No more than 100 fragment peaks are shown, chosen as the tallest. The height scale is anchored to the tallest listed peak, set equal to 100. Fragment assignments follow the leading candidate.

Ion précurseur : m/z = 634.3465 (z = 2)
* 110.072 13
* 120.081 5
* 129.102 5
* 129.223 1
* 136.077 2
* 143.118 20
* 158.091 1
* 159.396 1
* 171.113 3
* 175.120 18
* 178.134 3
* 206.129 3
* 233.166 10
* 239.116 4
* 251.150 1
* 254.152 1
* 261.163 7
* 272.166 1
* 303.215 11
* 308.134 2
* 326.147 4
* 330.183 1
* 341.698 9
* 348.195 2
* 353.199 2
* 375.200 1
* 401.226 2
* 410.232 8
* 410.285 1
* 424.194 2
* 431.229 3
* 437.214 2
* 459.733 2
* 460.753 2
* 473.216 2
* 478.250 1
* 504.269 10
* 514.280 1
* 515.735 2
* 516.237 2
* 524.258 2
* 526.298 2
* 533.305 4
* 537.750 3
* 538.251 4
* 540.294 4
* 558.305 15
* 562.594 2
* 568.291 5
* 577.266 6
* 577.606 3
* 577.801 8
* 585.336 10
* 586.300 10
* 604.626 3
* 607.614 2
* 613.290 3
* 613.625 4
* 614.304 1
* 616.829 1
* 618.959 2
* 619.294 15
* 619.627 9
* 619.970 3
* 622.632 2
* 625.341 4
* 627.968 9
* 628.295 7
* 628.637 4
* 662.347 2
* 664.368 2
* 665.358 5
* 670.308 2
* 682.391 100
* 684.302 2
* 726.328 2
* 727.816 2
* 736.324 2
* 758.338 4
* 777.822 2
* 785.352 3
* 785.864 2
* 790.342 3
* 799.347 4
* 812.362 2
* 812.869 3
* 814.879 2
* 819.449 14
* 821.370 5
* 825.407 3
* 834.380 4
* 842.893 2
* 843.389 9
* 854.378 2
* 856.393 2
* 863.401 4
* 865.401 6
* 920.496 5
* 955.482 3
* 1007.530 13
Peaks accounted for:
175.120,y1 +R
375.200,y3 +AE
585.336,y5 +PI
682.391,y6 +P
341.698,y6^2
819.449,y7 +H
410.232,y7^2
920.496,y8 +T
460.753,y8^2
1007.530,y9 +S
504.269,y9^2
577.801,y10^2 +F
261.163,b2 +LF
348.195,b3 +S
586.300,b5 +TH
158.091,y1-NH3
665.358,y6-NH3
401.226,y7-H2O^2
330.183,b3-H2O
431.229,b4-H2O
568.291,b5-H2O
233.166,a2
558.305,a5
625.341,precursor-H2O^2
239.116,internal TH
308.134,internal STH-H2O
326.147,internal STH
473.216,internal FSTH
110.072,H immonium
120.081,F immonium
Peptide: LFSTHPPIAER
Chance of being right: 0.99
Also possible: none found
Error: +5.0 ppm | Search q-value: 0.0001 | Protein: Protease HtpX homolog (htpX, A0A1M6MHD0) | Precursor neutral mass: 1266.678 Da

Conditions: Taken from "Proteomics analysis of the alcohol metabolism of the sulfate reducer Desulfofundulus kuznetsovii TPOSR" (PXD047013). The biological source of the sample is Desulfofundulus sp. TPOSR. Conditions of this sample: strain: TPOSR (DSM 110707); genome: GCF_011393055.1; material: cells; treatment: lactate (20 mM) as electron donor; time: mid-exponential phase. The enzyme used for digestion was trypsin. Precursors were fragmented using HCD; instrument: Orbitrap Exploris 480.